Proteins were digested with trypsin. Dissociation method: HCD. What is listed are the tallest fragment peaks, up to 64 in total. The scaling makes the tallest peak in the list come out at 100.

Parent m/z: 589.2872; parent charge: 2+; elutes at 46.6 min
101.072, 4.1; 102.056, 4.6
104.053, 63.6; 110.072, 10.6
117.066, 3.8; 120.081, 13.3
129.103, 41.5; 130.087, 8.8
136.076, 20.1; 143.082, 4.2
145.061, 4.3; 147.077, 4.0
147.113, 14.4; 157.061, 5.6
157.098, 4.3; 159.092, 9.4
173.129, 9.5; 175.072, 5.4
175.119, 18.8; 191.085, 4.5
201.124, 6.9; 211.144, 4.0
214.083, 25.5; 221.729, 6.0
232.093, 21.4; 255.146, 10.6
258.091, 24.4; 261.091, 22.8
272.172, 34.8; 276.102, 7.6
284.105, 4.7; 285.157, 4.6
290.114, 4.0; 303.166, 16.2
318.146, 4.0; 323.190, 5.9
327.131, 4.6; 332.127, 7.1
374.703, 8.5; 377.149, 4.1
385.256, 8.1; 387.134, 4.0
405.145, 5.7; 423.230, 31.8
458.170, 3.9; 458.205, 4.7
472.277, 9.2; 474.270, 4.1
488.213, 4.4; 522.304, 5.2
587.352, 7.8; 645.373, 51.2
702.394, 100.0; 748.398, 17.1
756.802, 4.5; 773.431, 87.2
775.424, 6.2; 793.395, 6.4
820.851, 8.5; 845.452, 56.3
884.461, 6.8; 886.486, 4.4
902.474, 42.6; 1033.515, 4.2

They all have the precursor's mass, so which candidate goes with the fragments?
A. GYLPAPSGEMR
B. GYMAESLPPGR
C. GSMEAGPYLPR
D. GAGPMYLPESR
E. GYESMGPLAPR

Pick C, GSMEAGPYLPR. b and y ions matched: 1 for A, 1 for B, 12 for C, 1 for D and 2 for E.

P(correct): 0.99
Ions assigned:
ion	m/z
y1+	175.12
y2+	272.17
y3+	385.26
y5+	645.37
y5++	323.19
y6+	702.39
y7+	773.43
y8+	902.47
y9+	1033.52
b2+	145.06
b3+	276.10
b4+	405.15
y2-NH3+	255.15
y8-H2O+	884.46
b3-H2O+	258.09
b4-H2O+	387.13
b5-H2O+	458.17
a2+	117.07
a4+	377.15
int LP	211.14
int ME	261.09
int GPY	318.15
int MEA	332.13
immonium E	102.06
immonium M	104.05
immonium Y	136.08